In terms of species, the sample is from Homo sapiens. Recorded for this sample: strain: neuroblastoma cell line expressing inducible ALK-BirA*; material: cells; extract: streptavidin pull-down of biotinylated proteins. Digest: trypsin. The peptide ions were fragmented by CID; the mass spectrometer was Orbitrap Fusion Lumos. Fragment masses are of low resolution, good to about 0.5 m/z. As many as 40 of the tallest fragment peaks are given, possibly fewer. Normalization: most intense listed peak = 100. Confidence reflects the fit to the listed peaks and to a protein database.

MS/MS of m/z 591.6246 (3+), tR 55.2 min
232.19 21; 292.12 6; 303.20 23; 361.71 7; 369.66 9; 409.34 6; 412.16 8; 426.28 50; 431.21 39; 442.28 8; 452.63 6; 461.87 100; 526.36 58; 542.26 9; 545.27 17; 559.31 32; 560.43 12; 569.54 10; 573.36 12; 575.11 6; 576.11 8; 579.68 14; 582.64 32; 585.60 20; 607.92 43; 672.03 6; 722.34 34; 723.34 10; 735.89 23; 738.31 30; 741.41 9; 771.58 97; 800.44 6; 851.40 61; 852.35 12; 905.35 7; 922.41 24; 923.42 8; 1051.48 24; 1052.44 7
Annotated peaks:
ion	m/z
y2 +GR	232.19
y3 +A	303.20
y4 +Q	431.21
y5 +Q	559.31
y6 +Y	722.34
y6^2	361.71
y7^2 +E	426.28
b5	738.31
b5^2	369.66
b8 +IAE	1051.48
b8^2	526.36
b9^2 +Y	607.92
b10^2 +Q	672.03
b11^2 +Q	735.89
b12^2 +A	771.58
y5-NH3	542.26
y8-NH3	905.35
y8^2 or b7^2	461.87
y7 or b6	851.40
y8 or b7	922.41
precursor-H2O^3	585.60
y5 isotope	560.43
y6 isotope	723.34
b8 isotope	1052.44
What it could be:
- [TMTpro]-SGDACIAEYQQAGR | almost certain
Calculated monoisotopic mass: 1771.8484 Da
Matched intensity: 82%
Bond coverage: 7 of 13
Source protein: Bifunctional ligase/repressor BirA (birA, P06709)
Position in protein: 103-116
Measured neutral mass: 1771.852 Da
Residues whose order the peaks leave open: S1-C5, I6-A7, G13-R14